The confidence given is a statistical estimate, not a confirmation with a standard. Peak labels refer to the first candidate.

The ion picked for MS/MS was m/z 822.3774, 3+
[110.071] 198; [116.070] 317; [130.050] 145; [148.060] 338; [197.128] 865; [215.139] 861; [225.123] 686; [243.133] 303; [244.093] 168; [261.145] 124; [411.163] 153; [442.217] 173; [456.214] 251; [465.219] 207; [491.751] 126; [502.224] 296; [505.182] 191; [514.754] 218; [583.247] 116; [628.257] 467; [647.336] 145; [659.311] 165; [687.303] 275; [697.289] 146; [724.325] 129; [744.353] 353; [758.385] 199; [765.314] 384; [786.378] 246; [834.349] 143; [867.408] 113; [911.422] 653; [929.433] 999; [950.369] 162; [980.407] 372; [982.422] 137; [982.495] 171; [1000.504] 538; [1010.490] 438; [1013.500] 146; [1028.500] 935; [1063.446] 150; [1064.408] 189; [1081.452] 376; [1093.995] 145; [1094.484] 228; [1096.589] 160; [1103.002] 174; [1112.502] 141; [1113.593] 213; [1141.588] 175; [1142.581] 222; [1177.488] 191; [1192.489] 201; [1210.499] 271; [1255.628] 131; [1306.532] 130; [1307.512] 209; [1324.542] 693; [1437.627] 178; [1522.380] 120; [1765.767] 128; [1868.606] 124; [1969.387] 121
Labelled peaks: 148.060 y1 | 261.145 y2 | 628.257 y5 | 765.314 y6 | 980.407 y8 | 1081.452 y9 | 1210.499 y10 | 1324.542 y11 | 1437.627 y12 | 243.133 b2 | 744.353 b6 | 929.433 b8 | 465.219 b8++ | 1028.500 b9 | 514.754 b9++ | 1141.588 b10 | 1255.628 b11 | 1103.002 b19++ | 130.050 y1-H2O | 1063.446 y9-H2O | 1192.489 y10-H2O | 1306.532 y11-H2O | 1307.512 y11-NH3 | 225.123 b2-H2O | 911.422 b8-H2O | 456.214 b8-H2O++ | 1010.490 b9-H2O | 1093.995 b19-H2O++ | 1094.484 b19-NH3++ | 116.070 a1 | 215.139 a2 | 1000.504 a9 | 1113.593 a10 | 244.093 internal NE | 502.224 internal ETRD | 505.182 internal HHDD | 110.071 H immonium | 1142.581 b10 iso1
Rank 1: [+42.0106]-TVETRDGQVINETSQHHDDLE, 0.99
Modifications: acetylation on the N-terminus
Mass error: +0.1 ppm
Share of listed intensity explained: 73%
Protein match: Vimentin (VIM, P08670)
Position in protein: 446-466
Organism: Homo sapiens
Neutral mass: 2464.110 Da

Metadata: The specimen is from Homo sapiens. Fragmentation: HCD.